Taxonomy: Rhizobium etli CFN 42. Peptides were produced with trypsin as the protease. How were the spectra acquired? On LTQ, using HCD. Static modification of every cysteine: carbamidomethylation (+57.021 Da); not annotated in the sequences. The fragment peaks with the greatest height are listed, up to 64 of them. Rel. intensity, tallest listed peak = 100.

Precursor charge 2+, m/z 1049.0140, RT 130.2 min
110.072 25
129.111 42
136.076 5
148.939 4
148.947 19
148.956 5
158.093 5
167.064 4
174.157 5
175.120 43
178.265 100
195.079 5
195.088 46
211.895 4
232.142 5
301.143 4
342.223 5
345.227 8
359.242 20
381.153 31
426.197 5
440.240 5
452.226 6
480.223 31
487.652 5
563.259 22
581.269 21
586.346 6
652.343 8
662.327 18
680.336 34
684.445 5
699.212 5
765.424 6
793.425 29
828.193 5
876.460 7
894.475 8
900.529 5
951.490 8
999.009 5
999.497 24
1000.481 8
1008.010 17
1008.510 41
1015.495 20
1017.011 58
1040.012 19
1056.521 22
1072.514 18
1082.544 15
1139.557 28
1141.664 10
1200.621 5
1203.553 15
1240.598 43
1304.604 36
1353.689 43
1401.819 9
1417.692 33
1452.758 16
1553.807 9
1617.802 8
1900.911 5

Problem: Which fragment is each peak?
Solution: imm. H at 110.072; y1-NH3 at 158.093; y1 at 175.120; b2 at 195.088; y3 at 359.242; b4 at 381.153; a5 at 452.226; b5 at 480.223; b6-H2O at 563.259; b6 at 581.269; a7 at 652.343; b7-H2O at 662.327; b7 at 680.336; a8 at 765.424; b8 at 793.425; b9-H2O at 876.460; b9 at 894.475; y9-CH4SO at 951.490; y10-CH4SO at 1008.510; y9 at 1015.495; precursor-CH4SO++ at 1017.011; precursor-H2O++ at 1040.012; y10 at 1072.514; b11 at 1082.544; y11-CH4SO at 1139.557; y11 at 1203.553; y12-CH4SO at 1240.598; y12 at 1304.604; y13-CH4SO at 1353.689; y13 at 1417.692; y14-CH4SO at 1452.758; y15-CH4SO at 1553.807; y15 at 1617.802

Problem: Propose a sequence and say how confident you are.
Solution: HGGEVTVLTMGPPM(ox)AEDALR 0.90; or HGGEVTVLTM(ox)GPPMAEDALR 0.05

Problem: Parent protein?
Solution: Protein FixA (RHE_PD00224, Q8KIN8), residues 52 to 71.